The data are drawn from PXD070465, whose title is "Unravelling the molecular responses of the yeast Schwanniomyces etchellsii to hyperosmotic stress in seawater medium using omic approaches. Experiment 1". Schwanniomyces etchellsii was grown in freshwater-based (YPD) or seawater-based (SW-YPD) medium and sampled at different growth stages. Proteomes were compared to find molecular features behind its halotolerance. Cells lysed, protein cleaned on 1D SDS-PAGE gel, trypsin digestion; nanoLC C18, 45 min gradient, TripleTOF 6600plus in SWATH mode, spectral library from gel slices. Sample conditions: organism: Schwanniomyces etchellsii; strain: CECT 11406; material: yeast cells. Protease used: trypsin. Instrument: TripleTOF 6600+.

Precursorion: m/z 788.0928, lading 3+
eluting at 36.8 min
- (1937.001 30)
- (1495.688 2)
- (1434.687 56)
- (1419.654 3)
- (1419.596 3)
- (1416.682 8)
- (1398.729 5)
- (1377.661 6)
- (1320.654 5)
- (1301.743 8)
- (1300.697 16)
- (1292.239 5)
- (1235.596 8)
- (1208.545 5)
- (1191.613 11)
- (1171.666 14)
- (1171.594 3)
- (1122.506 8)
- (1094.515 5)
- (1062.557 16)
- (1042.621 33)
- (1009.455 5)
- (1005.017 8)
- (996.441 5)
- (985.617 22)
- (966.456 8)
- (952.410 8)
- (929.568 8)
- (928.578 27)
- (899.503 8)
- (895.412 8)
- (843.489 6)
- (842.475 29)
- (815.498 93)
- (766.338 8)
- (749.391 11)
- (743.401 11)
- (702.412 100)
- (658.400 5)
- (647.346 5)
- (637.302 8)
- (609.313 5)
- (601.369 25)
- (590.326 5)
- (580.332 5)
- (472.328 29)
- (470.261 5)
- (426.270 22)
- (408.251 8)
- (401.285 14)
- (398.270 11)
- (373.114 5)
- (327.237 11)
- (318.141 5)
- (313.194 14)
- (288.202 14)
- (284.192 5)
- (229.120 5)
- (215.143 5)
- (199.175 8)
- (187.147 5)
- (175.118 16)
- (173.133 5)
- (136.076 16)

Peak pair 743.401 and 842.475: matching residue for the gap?
Delta = 99.074; match: valine (V) (residue mass 99.068).

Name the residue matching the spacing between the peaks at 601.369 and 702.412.
The residue mass of threonine (T) is 101.048, which matches the gap of 101.043.

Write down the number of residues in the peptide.
23 residues.

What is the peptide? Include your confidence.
{"LLGAAPGYVGYEEGGILTEALIR": "99%"}

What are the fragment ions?
136.076 Imm-Y
175.118 y1
284.192 b3
288.202 y2
318.141 internal PGY
401.285 y3
408.251 y7^2
426.270 b5
472.328 y4
601.369 y5
702.412 y6
743.401 b8
815.498 y7
842.475 b9
899.503 b10
928.578 y8
985.617 y9
1042.621 y10
1062.557 b11
1171.666 y11
1191.613 b12
1300.697 y12
1320.654 b13
1377.661 b14
1416.682 b15-18
1434.687 b15
1937.001 y18

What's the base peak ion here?
It is y6 at m/z 702.412: the last 6 residues (TEALIR), charge 1+.

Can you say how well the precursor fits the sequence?
The m/z calculates to 788.0933, so the error is -0.6 ppm.